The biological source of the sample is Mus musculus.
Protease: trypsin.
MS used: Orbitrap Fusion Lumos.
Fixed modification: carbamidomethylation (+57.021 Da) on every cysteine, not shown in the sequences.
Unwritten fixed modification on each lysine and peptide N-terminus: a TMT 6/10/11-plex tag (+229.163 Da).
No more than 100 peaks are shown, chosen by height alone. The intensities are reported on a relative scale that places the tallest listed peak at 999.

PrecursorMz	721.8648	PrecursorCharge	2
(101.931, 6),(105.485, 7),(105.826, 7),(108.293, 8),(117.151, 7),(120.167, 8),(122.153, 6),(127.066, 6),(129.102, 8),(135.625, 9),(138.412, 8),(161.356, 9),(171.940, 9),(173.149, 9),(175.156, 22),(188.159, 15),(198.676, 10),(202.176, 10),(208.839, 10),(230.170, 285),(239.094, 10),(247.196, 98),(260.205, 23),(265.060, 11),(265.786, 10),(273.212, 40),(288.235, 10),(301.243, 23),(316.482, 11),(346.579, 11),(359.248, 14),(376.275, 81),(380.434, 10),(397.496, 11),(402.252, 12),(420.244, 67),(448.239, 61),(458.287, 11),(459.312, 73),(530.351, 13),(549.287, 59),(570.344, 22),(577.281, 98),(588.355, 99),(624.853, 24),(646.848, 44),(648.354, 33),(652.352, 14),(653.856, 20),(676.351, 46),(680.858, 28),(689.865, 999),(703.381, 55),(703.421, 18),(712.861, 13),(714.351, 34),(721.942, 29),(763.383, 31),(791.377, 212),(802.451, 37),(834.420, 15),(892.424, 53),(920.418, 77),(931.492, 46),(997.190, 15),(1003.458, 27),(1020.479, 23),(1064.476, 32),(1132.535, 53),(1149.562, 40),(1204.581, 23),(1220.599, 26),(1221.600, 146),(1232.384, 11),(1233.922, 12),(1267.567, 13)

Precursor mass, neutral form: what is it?
Neutral mass: 1441.715 Da; formula: (m/z − 1.00728) × 2.

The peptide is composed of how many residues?
Length: 7 residues.

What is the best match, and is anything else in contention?
W[Dioxidation]EVDEM[Oxidation]K (90%)

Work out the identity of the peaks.
376.275: y1 +K | 652.352: y3 +EM[Oxidation] | 448.239: b1 +W[Dioxidation] | 577.281: b2 +E | 676.351: b3 +V | 791.377: b4 +D | 920.418: b5 +E | 359.248: y1-NH3 | 459.312: y2-CH4SO | 588.355: y3-CH4SO | 703.381: y4-CH4SO | 802.451: y5-CH4SO | 931.492: y6-CH4SO | 1003.458: b6-CH4SO | 420.244: a1 | 549.287: a2 | 648.354: a3 | 763.383: a4 | 892.424: a5 | 689.865: precursor-CH4SO++ | 712.861: precursor-H2O++ | 230.170: cleaved tag

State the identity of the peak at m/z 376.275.
The m/z 376.275 peak is y1, meaning the last residue (K), charge 1+.